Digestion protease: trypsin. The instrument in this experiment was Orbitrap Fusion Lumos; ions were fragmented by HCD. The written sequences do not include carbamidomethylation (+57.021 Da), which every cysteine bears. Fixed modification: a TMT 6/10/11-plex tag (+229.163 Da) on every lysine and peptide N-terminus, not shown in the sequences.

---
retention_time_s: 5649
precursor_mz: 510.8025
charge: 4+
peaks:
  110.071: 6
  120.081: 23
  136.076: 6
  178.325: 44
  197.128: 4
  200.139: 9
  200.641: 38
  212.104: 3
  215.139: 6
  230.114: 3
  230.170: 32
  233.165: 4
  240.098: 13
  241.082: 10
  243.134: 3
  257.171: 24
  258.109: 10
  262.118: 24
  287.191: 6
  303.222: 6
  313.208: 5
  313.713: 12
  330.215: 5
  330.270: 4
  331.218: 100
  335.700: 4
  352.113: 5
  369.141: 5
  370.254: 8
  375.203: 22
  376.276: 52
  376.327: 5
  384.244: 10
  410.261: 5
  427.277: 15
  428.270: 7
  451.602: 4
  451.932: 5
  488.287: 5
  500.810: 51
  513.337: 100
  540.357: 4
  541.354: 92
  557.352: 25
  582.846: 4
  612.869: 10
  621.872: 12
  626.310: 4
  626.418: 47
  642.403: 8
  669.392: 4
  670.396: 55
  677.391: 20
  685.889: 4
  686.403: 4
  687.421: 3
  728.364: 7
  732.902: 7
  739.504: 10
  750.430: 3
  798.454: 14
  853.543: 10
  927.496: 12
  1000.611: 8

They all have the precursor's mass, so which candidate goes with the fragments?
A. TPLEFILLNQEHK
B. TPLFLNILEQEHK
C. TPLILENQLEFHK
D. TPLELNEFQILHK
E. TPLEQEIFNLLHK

TPLEQEIFNLLHK, labeled E.

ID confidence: 99%
Fragment assignments:
mz,ion
110.07,H immonium
120.08,F immonium
215.14,int. LE-CO
230.11,int. EQ-CO
230.17,intact tag
240.10,int. EQ-H2O
243.13,int. LE
257.17,y2++
258.11,int. EQ
262.12,int. FN
303.22,a1+
313.71,y3++
331.22,b1+
370.25,y4++
375.20,int. IFN
376.28,y1+
410.26,b2-H2O+
427.28,y5++
428.27,b2+
488.29,int. IFNL
500.81,y6++
513.34,y2+
541.35,b3+
557.35,y7++
612.87,y8-H2O++
621.87,y8++
626.42,y3+
642.40,a4+
670.40,b4+
677.39,y9-NH3++
739.50,y4+
750.43,y10++
798.45,b5+
853.54,y5+
927.50,b6+
1000.61,y6+